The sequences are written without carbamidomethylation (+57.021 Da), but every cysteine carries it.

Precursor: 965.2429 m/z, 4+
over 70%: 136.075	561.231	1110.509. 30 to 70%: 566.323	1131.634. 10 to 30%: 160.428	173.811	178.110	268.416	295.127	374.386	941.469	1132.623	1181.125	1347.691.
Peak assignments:
1131.634: y10
566.323: y10²⁺
1347.691: y12
1110.509: b12
561.231: int(PGGSFD)
136.075: imm. Y
Best candidate: VAGNGPLGEAEDLLYPGGSFDPLGLATDPEAFAELKVK (60%)
Precursor neutral mass: 3856.942 Da

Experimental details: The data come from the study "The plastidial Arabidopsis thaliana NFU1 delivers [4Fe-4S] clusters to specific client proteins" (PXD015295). The origin of the sample is Arabidopsis thaliana. Experimental condition: material: seedlings; time: 14 days; extract: anti-GFP co-immunoprecipitate. enzyme=trypsin. Source instrument: Q Exactive. Charge deconvolution was applied to those fragments whose charge was readable.